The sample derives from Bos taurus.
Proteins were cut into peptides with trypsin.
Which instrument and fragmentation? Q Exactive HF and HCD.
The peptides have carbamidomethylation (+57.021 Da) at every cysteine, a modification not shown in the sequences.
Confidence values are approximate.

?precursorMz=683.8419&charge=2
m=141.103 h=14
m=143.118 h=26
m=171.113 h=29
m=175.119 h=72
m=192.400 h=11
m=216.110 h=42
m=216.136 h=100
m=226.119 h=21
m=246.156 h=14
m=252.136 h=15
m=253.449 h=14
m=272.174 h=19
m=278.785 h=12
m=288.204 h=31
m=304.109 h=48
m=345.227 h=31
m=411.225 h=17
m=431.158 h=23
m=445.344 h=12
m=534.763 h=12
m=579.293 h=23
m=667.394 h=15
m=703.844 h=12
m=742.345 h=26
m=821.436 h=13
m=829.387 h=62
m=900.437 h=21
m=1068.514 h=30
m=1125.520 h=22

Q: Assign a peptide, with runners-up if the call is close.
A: GLAGPAASYGPYSR
Certainty: secure
Alternative assignments: n/a

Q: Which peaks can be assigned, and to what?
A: 175.119 y1 | 579.293 y5 | 742.345 y6 | 829.387 y7 | 900.437 y8 | 1068.514 y10 | 534.763 y10^2 | 1125.520 y11 | 171.113 b2 | 143.118 a2 | 226.119 int(AGP)

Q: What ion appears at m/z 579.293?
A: What appears at m/z 579.293 is y5, namely the last 5 residues (GPYSR), charge 1+.